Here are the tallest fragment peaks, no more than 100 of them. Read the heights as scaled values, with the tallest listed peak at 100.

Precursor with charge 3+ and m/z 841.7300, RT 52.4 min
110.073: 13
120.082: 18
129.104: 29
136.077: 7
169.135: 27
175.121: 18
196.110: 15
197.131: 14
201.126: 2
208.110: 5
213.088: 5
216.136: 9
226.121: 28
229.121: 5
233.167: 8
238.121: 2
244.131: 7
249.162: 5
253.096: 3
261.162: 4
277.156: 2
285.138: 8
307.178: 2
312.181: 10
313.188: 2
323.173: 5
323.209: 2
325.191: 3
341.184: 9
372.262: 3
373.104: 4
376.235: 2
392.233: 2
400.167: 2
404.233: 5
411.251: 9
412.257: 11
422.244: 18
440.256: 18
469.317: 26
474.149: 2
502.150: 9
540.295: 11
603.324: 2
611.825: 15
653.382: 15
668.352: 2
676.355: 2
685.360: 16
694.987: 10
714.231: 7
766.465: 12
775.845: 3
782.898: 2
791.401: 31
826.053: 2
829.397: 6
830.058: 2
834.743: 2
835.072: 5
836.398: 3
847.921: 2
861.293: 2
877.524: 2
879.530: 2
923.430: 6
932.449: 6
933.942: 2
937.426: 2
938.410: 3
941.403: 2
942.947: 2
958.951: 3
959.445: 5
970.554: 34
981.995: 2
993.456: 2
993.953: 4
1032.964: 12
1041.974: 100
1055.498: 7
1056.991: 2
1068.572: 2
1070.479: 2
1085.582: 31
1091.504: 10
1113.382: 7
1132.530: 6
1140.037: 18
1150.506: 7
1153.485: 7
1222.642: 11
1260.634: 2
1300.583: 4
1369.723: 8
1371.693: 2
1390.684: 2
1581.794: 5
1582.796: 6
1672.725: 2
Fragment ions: 970.554 is y8; 791.401 is y13(2+); 1085.582 is y9; 175.121 is y1; 120.082 is immonium F; 685.360 is y11(2+); 653.382 is y5; 611.825 is y10(2+); 110.073 is immonium H; 766.465 is y6; 1222.642 is y10; 540.295 is y4; 312.181 is y2; 411.251 is y3; 1369.723 is y11; 1582.796 is y13 iso1; 1581.794 is y13; 676.355 is y11-H2O(2+); 400.167 is int(DFH); 1056.991 is b18(2+)
Candidates:
1. KPVPC(cam)AC(cam)EPDFHDGFLLEVHR [90%]
Calculated monoisotopic mass: 2522.1835 Da
Error: -6.1 ppm
Bond coverage: 11 of 20
Source protein: Centrosomal protein of 76 kDa (CEP76, Q8TAP6)
Protein's organism: Homo sapiens
Measured neutral mass: 2522.168 Da
Order taken from the database: K1-E8, P9-D10, G14-F15

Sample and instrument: The sample was prepared from Homo sapiens. Fragmented using HCD.